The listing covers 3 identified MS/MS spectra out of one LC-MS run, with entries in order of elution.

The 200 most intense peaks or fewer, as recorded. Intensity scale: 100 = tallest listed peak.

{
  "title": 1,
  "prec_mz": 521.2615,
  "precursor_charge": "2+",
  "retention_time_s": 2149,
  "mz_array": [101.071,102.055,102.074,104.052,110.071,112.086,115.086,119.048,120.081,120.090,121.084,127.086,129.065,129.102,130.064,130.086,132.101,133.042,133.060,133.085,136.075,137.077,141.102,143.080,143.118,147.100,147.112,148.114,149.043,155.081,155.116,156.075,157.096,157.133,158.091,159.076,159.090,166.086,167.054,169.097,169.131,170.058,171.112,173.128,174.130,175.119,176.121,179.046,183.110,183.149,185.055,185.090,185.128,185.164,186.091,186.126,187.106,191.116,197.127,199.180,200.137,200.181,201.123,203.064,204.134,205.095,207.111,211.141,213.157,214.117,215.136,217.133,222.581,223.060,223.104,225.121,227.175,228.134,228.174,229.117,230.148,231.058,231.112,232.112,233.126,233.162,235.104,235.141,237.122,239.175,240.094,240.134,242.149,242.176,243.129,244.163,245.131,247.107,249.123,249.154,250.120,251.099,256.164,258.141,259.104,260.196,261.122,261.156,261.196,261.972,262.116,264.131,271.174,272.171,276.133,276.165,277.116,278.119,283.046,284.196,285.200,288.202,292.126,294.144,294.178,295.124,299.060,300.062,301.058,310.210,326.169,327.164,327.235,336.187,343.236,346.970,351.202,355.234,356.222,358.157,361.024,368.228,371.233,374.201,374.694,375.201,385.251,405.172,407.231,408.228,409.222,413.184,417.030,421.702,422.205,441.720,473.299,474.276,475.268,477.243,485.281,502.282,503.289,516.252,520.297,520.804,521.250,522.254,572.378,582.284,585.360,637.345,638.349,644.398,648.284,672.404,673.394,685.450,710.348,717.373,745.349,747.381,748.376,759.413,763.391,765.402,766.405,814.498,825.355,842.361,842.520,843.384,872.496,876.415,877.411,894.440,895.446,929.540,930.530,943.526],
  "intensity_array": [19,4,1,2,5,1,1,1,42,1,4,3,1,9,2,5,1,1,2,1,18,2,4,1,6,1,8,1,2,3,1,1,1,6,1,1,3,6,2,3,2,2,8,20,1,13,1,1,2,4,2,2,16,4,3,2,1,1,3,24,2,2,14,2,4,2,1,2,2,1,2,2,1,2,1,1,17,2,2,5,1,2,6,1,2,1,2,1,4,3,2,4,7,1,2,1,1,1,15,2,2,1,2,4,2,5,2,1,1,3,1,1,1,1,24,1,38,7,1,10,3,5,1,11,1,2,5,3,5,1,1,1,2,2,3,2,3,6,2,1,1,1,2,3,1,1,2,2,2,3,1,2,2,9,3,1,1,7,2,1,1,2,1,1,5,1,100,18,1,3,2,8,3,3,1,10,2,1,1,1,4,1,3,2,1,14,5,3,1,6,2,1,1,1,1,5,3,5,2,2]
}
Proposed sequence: FEQYWLR
Certainty: 0.99
Lower-ranked matches: n/a
Modifications: none
Cleavages seen: 6 of 6
Neutral mass: 1040.508 Da
Residues whose order the peaks leave open: none
Fragment matches: 175.119 [y1 +R] | 288.202 [y2 +L] | 474.276 [y3 +W] | 637.345 [y4 +Y] | 765.402 [y5 +Q] | 894.440 [y6 +E] | 277.116 [b2 +FE] | 405.172 [b3 +Q] | 158.091 [y1-NH3] | 271.174 [y2-NH3] | 748.376 [y5-NH3] | 374.694 [y5-NH3^2] | 876.415 [y6-H2O] | 877.411 [y6-NH3] | 259.104 [b2-H2O] | 249.123 [a2] | 101.071 [imm Q] | 102.055 [imm E] | 112.086 [imm R-NH3] | 120.081 [imm F] | 136.075 [imm Y] | 159.090 [imm W] | 102.074 [imm Q M+1] | 121.084 [imm F M+1] | 137.077 [imm Y M+1] | 176.121 [y1 M+1] | 278.119 [b2 M+1] | 638.349 [y4 M+1] | 766.405 [y5 M+1] | 895.446 [y6 M+1]

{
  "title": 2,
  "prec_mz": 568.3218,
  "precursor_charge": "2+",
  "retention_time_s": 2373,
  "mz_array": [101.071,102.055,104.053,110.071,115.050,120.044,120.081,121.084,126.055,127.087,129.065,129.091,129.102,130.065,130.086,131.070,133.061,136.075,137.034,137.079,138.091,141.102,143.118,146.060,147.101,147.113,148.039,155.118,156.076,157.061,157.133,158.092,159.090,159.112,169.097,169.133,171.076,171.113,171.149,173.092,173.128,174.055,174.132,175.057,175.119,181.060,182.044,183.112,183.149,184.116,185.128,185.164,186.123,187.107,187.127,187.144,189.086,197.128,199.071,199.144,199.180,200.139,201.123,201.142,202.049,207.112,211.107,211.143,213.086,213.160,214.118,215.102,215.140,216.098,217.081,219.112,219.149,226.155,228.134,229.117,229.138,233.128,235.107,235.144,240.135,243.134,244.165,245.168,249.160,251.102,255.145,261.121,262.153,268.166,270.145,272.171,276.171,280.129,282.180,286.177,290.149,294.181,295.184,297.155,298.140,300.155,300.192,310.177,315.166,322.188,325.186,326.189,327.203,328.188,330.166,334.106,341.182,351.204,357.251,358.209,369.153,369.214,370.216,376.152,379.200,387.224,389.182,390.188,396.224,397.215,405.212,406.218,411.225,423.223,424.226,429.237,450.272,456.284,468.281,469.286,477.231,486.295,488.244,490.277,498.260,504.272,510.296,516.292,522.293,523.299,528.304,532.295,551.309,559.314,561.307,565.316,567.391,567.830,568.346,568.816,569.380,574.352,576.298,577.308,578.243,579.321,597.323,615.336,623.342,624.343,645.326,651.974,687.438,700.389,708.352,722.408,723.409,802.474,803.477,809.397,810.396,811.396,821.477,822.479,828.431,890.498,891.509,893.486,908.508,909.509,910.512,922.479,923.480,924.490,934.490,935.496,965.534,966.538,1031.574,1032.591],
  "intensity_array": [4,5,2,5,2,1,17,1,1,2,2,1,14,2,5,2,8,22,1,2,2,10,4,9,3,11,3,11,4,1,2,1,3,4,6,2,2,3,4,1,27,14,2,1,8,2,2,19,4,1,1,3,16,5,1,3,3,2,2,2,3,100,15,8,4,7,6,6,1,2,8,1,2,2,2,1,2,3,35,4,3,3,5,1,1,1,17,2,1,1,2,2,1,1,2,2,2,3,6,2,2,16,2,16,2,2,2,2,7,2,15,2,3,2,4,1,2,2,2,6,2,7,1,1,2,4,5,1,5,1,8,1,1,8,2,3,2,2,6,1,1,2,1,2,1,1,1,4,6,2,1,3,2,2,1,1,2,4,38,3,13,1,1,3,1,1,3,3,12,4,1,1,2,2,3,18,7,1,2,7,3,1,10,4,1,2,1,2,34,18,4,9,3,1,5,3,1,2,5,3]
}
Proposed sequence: NLSVVTVEFK
Certainty: 0.99
Lower-ranked matches: n/a
Modifications: none
Cleavages seen: 8 of 9
Neutral mass: 1134.629 Da
Residues whose order the peaks leave open: N1-L2
Fragment matches: 147.113 [y1 +K] | 294.181 [y2 +F] | 423.223 [y3 +E] | 522.293 [y4 +V] | 623.342 [y5 +T] | 722.408 [y6 +V] | 821.477 [y7 +V] | 908.508 [y8 +S] | 228.134 [b2 +NL] | 315.166 [b3 +S] | 129.102 [y1-H2O] | 130.086 [y1-NH3] | 276.171 [y2-H2O] | 405.212 [y3-H2O] | 890.498 [y8-H2O] | 211.107 [b2-NH3] | 297.155 [b3-H2O] | 298.140 [b3-NH3] | 396.224 [b4-H2O] | 597.323 [b6-NH3] | 200.139 [a2] | 559.314 [prec-H2O^2] | 159.112 [int. SV-CO] | 169.097 [int. SV-H2O] | 171.149 [int. VV-CO] | 173.128 [int. LS-CO] | 183.112 [int. LS-H2O] | 187.107 [int. SV] | 199.144 [int. VV] | 201.123 [int. LS] | 229.117 [int. VE] | 268.166 [int. SVV-H2O] | 282.180 [int. LSV-H2O] | 286.177 [int. SVV] | 300.192 [int. LSV] | 330.166 [int. TVE] | 387.224 [int. SVVT] | 429.237 [int. VTVE] | 477.231 [int. TVEF] | 102.055 [imm E] | 120.081 [imm F] | 121.084 [imm F M+1] | 174.132 [int. LS-CO M+1] | 184.116 [int. LS-H2O M+1] | 201.142 [a2 M+1] | 229.138 [b2 M+1] | 295.184 [y2 M+1] | 406.218 [y3-H2O M+1] | 424.226 [y3 M+1] | 523.299 [y4 M+1] | 624.343 [y5 M+1] | 723.409 [y6 M+1] | 822.479 [y7 M+1] | 891.509 [y8-H2O M+1] | 909.509 [y8 M+1] | 910.512 [y8 M+2]

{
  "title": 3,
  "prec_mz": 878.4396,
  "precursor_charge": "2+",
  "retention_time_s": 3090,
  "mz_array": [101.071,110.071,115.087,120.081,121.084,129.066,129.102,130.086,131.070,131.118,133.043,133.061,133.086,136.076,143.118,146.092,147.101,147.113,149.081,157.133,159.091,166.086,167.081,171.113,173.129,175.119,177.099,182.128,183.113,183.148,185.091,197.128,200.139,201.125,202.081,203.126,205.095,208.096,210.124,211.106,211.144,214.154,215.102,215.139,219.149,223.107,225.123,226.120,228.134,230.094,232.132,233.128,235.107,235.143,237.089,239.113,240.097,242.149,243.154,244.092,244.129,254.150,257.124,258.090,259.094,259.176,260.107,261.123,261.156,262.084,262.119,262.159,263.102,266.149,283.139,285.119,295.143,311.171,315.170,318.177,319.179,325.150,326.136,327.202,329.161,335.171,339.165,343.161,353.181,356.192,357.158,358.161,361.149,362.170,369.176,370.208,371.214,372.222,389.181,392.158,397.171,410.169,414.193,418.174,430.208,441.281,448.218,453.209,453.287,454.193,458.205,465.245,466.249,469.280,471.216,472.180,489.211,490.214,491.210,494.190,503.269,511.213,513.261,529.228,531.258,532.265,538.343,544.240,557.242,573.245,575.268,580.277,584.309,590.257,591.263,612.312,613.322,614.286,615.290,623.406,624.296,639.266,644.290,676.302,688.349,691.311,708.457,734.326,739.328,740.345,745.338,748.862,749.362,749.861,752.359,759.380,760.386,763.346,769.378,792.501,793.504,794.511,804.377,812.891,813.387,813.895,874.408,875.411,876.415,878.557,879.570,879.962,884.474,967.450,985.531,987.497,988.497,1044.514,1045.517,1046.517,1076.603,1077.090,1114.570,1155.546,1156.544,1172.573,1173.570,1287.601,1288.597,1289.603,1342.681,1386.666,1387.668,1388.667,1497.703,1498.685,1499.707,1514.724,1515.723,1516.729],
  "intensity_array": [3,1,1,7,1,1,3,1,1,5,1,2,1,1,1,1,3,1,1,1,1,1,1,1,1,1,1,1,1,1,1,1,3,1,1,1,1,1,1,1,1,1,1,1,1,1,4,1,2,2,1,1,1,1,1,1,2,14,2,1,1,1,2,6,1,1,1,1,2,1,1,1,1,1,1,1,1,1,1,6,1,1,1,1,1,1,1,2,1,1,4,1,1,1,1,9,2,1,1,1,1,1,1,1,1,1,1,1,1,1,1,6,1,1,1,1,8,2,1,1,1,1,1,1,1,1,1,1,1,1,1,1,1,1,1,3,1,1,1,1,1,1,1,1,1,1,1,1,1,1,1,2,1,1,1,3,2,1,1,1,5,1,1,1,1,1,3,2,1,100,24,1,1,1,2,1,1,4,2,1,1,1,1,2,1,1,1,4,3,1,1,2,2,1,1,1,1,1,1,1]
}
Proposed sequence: IQQVDQGIDFFFGNK
Certainty: 0.99
Lower-ranked matches: n/a
Modifications: none
Cleavages seen: 13 of 14
Neutral mass: 1754.865 Da
Residues whose order the peaks leave open: I1-Q2
Fragment matches: 147.113 [y1 +K] | 261.156 [y2 +N] | 318.177 [y3 +G] | 465.245 [y4 +F] | 612.312 [y5 +F] | 759.380 [y6 +F] | 874.408 [y7 +D] | 987.497 [y8 +I] | 1044.514 [y9 +G] | 1172.573 [y10 +Q] | 1287.601 [y11 +D] | 1386.666 [y12 +V] | 1514.724 [y13 +Q] | 242.149 [b2 +IQ] | 370.208 [b3 +Q] | 469.280 [b4 +V] | 584.309 [b5 +D] | 769.378 [b7 +QG] | 129.102 [y1-H2O] | 130.086 [y1-NH3] | 244.129 [y2-NH3] | 448.218 [y4-NH3] | 1155.546 [y10-NH3] | 1497.703 [y13-NH3] | 748.862 [y13-H2O^2] | 812.891 [y14-H2O^2] | 225.123 [b2-NH3] | 353.181 [b3-NH3] | 752.359 [b7-NH3] | 214.154 [a2] | 441.281 [a4] | 143.118 [int. GI-CO] | 171.113 [int. GI] | 200.139 [int. QV-CO] | 205.095 [int. FG] | 215.102 [int. VD] | 228.134 [int. QV] | 235.107 [int. DF-CO] | 244.092 [int. DQ] | 257.124 [int. QQ] | 263.102 [int. DF] | 295.143 [int. FF] | 343.161 [int. QVD] | 356.192 [int. QQV] | 410.169 [int. DFF] | 471.216 [int. QQVD] | 557.242 [int. DFFF] | 101.071 [imm Q] | 120.081 [imm F] | 121.084 [imm F M+1] | 243.154 [b2 M+1] | 262.159 [y2 M+1] | 319.179 [y3 M+1] | 371.214 [b3 M+1] | 466.249 [y4 M+1] | 749.362 [y13-H2O^2 M+1] | 749.861 [y13-H2O^2 M+2] | 760.386 [y6 M+1] | 813.387 [y14-H2O^2 M+1] | 813.895 [y14-H2O^2 M+2] | 875.411 [y7 M+1] | 876.415 [y7 M+2] | 988.497 [y8 M+1] | 1045.517 [y9 M+1] | 1046.517 [y9 M+2] | 1156.544 [y10-NH3 M+1] | 1173.570 [y10 M+1] | 1288.597 [y11 M+1] | 1289.603 [y11 M+2] | 1387.668 [y12 M+1] | 1388.667 [y12 M+2] | 1515.723 [y13 M+1] | 1516.729 [y13 M+2]

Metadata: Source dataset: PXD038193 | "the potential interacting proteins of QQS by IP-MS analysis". Source species: Arabidopsis thaliana. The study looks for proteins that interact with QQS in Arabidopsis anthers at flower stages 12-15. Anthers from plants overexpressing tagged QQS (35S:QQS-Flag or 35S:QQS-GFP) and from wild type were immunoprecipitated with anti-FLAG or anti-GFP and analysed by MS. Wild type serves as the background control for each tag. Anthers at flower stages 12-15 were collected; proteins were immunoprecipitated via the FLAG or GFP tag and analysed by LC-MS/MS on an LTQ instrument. Experimental condition: material: anthers; time: flower stage 12-15; genotype: QQS overexpression (35S:QQS-GFP); extract: anti-GFP immunoprecipitation. Enzymatic digestion was performed using trypsin. The peptide ions were fragmented by HCD; the mass spectrometer was LTQ.